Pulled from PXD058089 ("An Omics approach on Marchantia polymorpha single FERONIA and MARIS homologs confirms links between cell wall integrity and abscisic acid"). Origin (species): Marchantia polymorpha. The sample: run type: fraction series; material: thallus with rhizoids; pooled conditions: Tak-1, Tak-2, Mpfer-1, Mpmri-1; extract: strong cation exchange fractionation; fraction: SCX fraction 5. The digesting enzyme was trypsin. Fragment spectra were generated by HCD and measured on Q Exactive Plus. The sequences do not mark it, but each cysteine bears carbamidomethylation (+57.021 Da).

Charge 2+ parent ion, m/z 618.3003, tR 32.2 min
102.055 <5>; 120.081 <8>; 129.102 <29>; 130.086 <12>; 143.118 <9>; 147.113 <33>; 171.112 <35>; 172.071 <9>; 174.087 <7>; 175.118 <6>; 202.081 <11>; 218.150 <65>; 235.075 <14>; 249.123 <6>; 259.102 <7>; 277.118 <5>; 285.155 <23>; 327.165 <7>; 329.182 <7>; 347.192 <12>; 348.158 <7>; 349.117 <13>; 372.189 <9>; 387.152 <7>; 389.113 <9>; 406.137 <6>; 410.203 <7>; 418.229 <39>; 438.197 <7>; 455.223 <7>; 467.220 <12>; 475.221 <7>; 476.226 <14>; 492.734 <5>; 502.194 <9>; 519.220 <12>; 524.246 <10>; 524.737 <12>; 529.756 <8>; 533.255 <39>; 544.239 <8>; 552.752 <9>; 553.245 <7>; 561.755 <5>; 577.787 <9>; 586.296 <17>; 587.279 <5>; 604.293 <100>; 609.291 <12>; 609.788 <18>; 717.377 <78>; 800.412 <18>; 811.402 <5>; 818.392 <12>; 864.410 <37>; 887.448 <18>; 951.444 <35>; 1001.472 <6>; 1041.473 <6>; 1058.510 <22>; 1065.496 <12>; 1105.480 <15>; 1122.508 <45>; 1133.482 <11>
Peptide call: IGNSM[Oxidation]IADAEAK
How sure: almost certain, 99%
Formula: C50H86N14O20S
Share of listed intensity explained: 88%
From protein: Cysteine synthase (AXG93_4510s1100, A0A176WGR1)
Organism: Marchantia polymorpha
Measured neutral mass: 1234.586 Da
Peak labels:
604.293,y(6)
717.377,y(7)
218.150,y(2)
1122.508,y(11)
418.229,y(4)
533.255,y(5)
864.410,y(8)
951.444,y(9)
171.112,b(2)
147.113,y(1)
129.102,y(1)-H2O
285.155,b(3)
1058.510,y(11)-CH4SO
800.412,y(8)-CH4SO
887.448,y(9)-CH4SO
609.788,precursor-NH3++
586.296,precursor-CH4SO++
1105.480,y(11)-NH3
476.226,y(9)++
235.075,internal SM[Oxidation]
349.117,internal NSM[Oxidation]
524.737,y(10)-NH3++
609.291,precursor-H2O++
519.220,b(5)
467.220,y(9)-H2O++
1065.496,y(10)
347.192,y(3)
130.086,y(1)-NH3
202.081,internal NS
524.246,y(10)-H2O++
143.118,a(2)
502.194,b(5)-NH3
172.071,internal GN
372.189,b(4)
552.752,y(11)-H2O++
529.756,y(11)-CH4SO++
387.152,internal ADAE
329.182,y(3)-H2O
174.087,internal NS-CO
553.245,y(11)-NH3++
455.223,b(5)-CH4SO
259.102,internal GNS
348.158,internal SM[Oxidation]I
406.137,internal GNSM[Oxidation]
561.755,y(11)++
102.055,E immonium